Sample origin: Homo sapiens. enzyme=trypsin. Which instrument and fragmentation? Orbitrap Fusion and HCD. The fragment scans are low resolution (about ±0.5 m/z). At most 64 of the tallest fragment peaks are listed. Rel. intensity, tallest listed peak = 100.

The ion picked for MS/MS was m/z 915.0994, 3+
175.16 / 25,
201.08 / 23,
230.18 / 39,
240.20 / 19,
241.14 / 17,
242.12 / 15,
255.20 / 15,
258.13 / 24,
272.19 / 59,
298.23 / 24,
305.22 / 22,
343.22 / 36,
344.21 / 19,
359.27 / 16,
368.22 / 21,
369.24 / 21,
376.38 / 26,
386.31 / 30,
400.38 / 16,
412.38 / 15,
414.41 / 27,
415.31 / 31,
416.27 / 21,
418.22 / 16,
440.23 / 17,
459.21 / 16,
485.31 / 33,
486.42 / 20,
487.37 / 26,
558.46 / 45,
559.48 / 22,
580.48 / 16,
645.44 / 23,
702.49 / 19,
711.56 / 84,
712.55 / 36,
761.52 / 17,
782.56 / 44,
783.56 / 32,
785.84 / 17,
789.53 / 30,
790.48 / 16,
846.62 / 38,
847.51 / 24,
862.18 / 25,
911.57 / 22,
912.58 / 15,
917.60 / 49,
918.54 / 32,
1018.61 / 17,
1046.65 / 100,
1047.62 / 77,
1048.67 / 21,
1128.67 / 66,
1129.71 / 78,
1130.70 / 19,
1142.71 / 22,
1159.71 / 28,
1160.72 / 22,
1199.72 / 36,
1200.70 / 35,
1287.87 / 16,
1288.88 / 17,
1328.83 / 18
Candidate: [TMT6plex]-GEAASGSGAELQEQAGC[Carbamidomethyl]EAPEAAAPR (confidence 99%)
Calculated monoisotopic mass: 2742.2718 Da
Precursor mass error: +1.7 ppm
Stretches of unproven order: G1-A3, E13-Q14, G16-C17, P20-E21
Peak identities: y(1) (175.16); y(2) (272.19); y(3) (343.22); y(4) (414.41); y(5) (485.31); b(3) (487.37); b(4) (558.46); b(4) iso1 (559.48); b(5) (645.44); b(6) (702.49); y(7) (711.56); y(7) iso1 (712.55); a(7) (761.52); y(8) (782.56); b(7) (789.53); b(7) iso1 (790.48); b(8) (846.62); b(8) iso1 (847.51); y(9) (911.57); y(9) iso1 (912.58); b(9) (917.60); b(9) iso1 (918.54); a(10) (1018.61); b(10) (1046.65); b(10) iso1 (1047.62); y(11) (1128.67); b(11) (1159.71); b(11) iso1 (1160.72); y(12) (1199.72); b(12) (1287.87)